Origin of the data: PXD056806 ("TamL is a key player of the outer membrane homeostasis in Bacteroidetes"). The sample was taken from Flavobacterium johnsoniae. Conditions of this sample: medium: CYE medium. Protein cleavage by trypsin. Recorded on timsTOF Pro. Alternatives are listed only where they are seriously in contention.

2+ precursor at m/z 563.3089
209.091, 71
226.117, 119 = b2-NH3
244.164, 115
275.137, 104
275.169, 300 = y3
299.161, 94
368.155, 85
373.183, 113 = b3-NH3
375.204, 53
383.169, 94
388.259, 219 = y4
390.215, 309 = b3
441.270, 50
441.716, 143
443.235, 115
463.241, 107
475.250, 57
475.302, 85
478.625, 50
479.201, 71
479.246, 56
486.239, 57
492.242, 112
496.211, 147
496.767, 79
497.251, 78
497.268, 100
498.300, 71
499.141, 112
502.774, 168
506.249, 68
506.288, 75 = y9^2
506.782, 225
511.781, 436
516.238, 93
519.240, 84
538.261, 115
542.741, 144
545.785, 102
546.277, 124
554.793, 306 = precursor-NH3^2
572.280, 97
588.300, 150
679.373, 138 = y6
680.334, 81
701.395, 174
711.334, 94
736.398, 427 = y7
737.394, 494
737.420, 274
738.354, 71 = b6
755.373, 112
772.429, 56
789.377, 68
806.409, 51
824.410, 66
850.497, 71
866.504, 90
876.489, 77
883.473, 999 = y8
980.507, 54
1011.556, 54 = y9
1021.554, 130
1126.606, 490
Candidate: NKFGYQLGAK
Match probability: 0.99
Other candidates: none
Mods: none; Theoretical neutral mass: 1124.5978 Da; Error: +4.8 ppm; Precursor neutral mass: 1124.603 Da; Residues whose order the peaks leave open: Y5-Q6, G8-K10